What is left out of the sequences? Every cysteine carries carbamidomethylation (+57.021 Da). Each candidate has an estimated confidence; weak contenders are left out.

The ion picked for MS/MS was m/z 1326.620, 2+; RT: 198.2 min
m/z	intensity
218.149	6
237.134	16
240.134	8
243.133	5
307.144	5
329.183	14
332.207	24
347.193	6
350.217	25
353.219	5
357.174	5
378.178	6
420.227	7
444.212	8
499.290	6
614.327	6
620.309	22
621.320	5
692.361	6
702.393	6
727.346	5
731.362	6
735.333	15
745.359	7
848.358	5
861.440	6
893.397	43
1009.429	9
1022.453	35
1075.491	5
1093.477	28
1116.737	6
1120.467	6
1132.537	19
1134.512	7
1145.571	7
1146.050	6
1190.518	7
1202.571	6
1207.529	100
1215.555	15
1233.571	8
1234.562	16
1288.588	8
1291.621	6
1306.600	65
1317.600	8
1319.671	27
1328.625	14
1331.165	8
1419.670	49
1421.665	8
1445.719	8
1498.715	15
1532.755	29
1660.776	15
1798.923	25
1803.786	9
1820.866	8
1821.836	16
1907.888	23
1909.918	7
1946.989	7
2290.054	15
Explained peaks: 218.149: y2 | 347.193: y3 | 620.309: y5 | 735.333: y6 | 893.397: y8 | 1022.453: y9 | 1093.477: y10 | 1207.529: y11 | 1306.600: y12 | 1419.670: y13 | 1532.755: y14 | 1820.866: y16 | 1907.888: y17 | 499.290: b5 | 614.327: b6 | 745.359: b7 | 1120.467: b10 | 1233.571: b11 | 1445.719: b13 | 329.183: y3-H2O | 1075.491: y10-H2O | 1190.518: y11-NH3 | 1288.588: y12-H2O | 240.134: b3-H2O | 353.219: b4-H2O | 727.346: b7-H2O | 1215.555: b11-H2O | 1328.625: b12-H2O | 1317.600: precursor-H2O++ | 243.133: internal-LE | 444.212: internal-SLQD
Leading candidate: VASLQDMSCQLLVNAEGTDCLEAK
Certainty: 99%
Mods: only the fixed ones
Chemical formula: C108H182N30O41S3
Cleavages seen: 15 of 23
Source protein: Nesprin-1 (SYNE1, Q8NF91)
Residues: 8609-8632
Species: Homo sapiens
Stretches of unproven order: V1-Q5, C9-Q10, G17-T18, C20-L21, A23-K24

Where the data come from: Source species: Homo sapiens. Protease for the digest: trypsin. Fragmentation = HCD.